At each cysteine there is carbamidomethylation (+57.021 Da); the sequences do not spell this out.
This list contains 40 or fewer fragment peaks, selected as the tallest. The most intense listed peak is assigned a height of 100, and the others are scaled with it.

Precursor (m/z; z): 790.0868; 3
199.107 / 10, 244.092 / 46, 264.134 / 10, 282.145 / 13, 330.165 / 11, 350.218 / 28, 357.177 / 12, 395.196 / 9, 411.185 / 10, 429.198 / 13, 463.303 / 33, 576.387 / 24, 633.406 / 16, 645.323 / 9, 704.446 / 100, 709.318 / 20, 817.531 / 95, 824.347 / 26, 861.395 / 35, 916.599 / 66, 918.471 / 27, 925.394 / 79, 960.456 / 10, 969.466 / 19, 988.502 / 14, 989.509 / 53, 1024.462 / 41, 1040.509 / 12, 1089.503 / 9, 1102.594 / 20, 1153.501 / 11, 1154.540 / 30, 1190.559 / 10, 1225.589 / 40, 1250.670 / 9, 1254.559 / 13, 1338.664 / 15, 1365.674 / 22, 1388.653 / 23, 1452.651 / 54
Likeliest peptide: VIHLIGAIVPTTEVTDNAEM(ox)TK - fairly high, 85% or VIHLIGAIVPTTEVTDNSEMTK - very low, 10%
Modifications: oxidation on M20
Elemental formula: C103H174N26O35S
Monoisotopic mass: 2367.2356 Da
Error: +1.3 ppm
Bond coverage: 14 of 21
Identified fragments (top candidate): y3 (395.196) | y6 (709.318) | y7 (824.347) | y8 (925.394) | y9 (1024.462) | y10 (1153.501) | y11 (1254.559) | y13 (1452.651) | b3 (350.218) | b4 (463.303) | b5 (576.387) | b6 (633.406) | b7 (704.446) | b8 (817.531) | b9 (916.599) | y6-CH4SO (645.323) | y8-CH4SO (861.395) | y10-CH4SO (1089.503) | y11-CH4SO (1190.559) | y13-CH4SO (1388.653) | int(PT) (199.107) | int(TEV) (330.165) | int(PTTE) (429.198)

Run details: Species: Staphylococcus aureus. Digested with trypsin. Tandem mass spectra were obtained on Orbitrap Fusion Lumos.